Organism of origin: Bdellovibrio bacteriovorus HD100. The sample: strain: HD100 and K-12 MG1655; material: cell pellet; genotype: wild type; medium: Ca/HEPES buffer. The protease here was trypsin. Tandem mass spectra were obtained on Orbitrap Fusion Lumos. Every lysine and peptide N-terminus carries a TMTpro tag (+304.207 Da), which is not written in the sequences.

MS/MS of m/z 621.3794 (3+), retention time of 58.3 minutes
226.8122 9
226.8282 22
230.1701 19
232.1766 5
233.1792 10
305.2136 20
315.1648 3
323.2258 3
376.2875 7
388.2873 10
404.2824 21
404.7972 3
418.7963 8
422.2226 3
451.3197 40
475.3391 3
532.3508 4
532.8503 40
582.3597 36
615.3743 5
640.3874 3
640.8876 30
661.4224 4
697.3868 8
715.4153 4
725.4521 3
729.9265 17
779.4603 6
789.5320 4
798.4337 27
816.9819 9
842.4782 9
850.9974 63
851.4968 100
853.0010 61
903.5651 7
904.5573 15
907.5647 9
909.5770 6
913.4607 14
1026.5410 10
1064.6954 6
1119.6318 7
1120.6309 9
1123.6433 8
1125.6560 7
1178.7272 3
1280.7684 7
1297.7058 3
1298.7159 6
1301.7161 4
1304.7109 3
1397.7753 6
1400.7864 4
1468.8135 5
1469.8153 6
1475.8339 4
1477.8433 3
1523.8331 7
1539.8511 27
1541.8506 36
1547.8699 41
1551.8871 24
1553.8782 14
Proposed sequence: VKLDTDMK
Reliability: almost certain
Chemical formula: C64[13C]21H147N13[15N]6O23S
Explained intensity: 33%
Bond coverage: 7 of 7
Protein match: Peptidyl-prolyl cis-trans isomerase (fkpA, Q6MK44)
Neutral mass: 1861.116 Da
Peak labels: 532.8503 -> b4 2+, 451.3197 -> y1, 582.3597 -> y2, 640.8876 -> b6 2+, 798.4337 -> y4, 404.2824 -> b1, 305.2136 -> tag ion, 729.9265 -> y7 2+, 913.4607 -> y5, 1026.5410 -> y6, 697.3868 -> y3, 418.7963 -> b2 2+, 1280.7684 -> b6, 376.2875 -> a1, 1064.6954 -> b4, 615.3743 -> p-H2O 3+, 661.4224 -> int KLD, 475.3391 -> b3 2+